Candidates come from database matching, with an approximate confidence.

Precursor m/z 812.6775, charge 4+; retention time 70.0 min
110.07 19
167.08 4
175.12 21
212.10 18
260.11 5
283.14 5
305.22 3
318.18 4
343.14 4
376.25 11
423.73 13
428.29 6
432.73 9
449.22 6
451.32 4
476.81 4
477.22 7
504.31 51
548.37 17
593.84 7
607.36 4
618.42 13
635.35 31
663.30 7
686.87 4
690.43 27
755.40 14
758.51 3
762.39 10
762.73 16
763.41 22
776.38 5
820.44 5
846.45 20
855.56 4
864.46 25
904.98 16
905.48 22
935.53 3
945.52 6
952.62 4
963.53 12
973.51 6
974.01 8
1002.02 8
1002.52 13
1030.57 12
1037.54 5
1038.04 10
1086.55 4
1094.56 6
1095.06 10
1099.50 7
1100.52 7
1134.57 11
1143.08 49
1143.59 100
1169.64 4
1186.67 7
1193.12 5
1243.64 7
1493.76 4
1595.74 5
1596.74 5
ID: [TMTpro]-AQMQTVPNAGHWIHADRPQDFIAAIR - 0.99
Modified residues: a TMTpro tag on the N-terminus
Theoretical neutral mass: 3246.6794 Da
Explained intensity: 81%
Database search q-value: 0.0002
Protein's organism: Homo sapiens
What each peak is: imm(H) at 110.07; y1 at 175.12; int PN at 212.10; int QM at 260.11; int PNA at 283.14; whole tag at 305.22; b1 at 376.25; int PNAGH at 477.22; b2 at 504.31; y10 2+ at 593.84; a3 at 607.36; b3 at 635.35; int PNAGHW at 663.30; y12 2+ at 686.87; y6 at 690.43; y13 2+ at 755.40; y20 3+ at 762.39; y20 3+ isotope at 762.73; b4 at 763.41; b5-H2O at 846.45; b5 at 864.46; y15 2+ at 904.98; y15 2+ isotope at 905.48; a6 at 935.53; b6-H2O at 945.52; b6 at 963.53; y16 2+ at 973.51; b15 2+ at 974.01; y17 2+ at 1002.02; y17 2+ isotope at 1002.52; y9 at 1030.57; y18 2+ at 1037.54; y18 2+ isotope at 1038.04; y19 2+ at 1094.56; y19 2+ isotope at 1095.06; y20-NH3 2+ at 1134.57; y20 2+ at 1143.08; y20 2+ isotope at 1143.59; y10-NH3 at 1169.64; y10 at 1186.67

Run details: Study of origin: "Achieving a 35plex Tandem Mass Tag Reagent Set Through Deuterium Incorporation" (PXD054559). Organism of origin: Homo sapiens. Experimental condition: material: cells. Proteins were cut into peptides with trypsin. Peptide fragmentation: HCD.